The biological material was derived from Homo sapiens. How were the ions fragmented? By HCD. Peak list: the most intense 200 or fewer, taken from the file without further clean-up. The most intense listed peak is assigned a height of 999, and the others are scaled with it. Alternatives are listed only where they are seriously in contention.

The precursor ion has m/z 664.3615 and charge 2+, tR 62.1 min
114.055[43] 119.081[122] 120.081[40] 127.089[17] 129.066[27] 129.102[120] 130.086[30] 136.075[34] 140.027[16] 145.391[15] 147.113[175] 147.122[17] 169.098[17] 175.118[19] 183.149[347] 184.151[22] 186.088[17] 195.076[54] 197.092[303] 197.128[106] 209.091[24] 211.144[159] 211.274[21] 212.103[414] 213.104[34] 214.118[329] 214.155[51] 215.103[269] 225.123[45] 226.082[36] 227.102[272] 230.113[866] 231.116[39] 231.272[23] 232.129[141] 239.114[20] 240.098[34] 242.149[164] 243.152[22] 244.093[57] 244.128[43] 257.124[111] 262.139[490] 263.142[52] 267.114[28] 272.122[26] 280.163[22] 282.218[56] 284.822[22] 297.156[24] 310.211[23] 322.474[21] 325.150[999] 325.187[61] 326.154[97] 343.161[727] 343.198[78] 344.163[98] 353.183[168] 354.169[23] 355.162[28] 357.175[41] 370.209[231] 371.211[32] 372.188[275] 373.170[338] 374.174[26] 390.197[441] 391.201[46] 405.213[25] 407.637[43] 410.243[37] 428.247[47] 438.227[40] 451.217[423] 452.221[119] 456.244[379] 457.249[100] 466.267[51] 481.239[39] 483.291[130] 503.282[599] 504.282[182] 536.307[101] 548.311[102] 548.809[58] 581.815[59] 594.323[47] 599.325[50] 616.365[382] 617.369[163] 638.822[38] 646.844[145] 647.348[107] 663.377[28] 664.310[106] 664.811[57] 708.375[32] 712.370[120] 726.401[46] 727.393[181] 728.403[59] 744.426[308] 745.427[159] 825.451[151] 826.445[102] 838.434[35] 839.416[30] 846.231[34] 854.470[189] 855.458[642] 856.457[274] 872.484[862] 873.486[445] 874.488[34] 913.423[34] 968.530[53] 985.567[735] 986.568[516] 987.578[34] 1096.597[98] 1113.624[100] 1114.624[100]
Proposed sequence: [+42.0106]-ATQIQQLLQDK
Match confidence: 99%
Lower-ranked matches: none
Modified residues: acetylation on the N-terminus
Elemental formula: C57H98N16O20
Theoretical neutral mass: 1326.7143 Da
Explained intensity: 76%
Bond coverage: 10 of 10
Source protein: Vam6/Vps39-like protein (VPS39, Q96JC1)
Organism: Homo sapiens
Observed mass: 1326.708 Da
Residues the ladder does not order: none
Fragment matches: 114.055: b1, 129.102: y1-18, 130.086: y1-17, 147.113: y1, 197.092: b2-18, 212.103: int. TQ-18, 213.104: int. TQ-18 iso1, 214.155: int. QI-28, 215.103: b2, 230.113: int. TQ, 231.116: int. TQ iso1, 242.149: int. QI, 243.152: int. QI iso1, 244.093: int. QD, 244.128: y2-18, 257.124: int. QQ, 262.139: y2, 263.142: y2 iso1, 325.150: b3-18, 325.187: int. TQI-18, 326.154: b3-18 iso1, 343.161: b3, 343.198: int. TQI, 344.163: b3 iso1, 357.175: int. LQD, 370.209: int. QIQ, 371.211: int. QIQ iso1, 372.188: y3-18, 373.170: y3-17, 374.174: y3-17 iso1, 390.197: y3, 391.201: y3 iso1, 428.247: a4, 456.244: b4, 457.249: b4 iso1, 483.291: int. IQQL, 503.282: y4, 504.282: y4 iso1, 548.311: y9-18^2, 548.809: y9-18^2 iso1, 599.325: y10-17^2, 616.365: y5, 617.369: y5 iso1, 727.393: y6-17, 728.403: y6-17 iso1, 744.426: y6, 745.427: y6 iso1, 825.451: b7, 854.470: y7-18, 855.458: y7-17, 856.457: y7-17 iso1, 872.484: y7, 873.486: y7 iso1, 874.488: y7 iso2, 985.567: y8, 986.568: y8 iso1, 987.578: y8 iso2, 1096.597: y9-17, 1113.624: y9, 1114.624: y9 iso1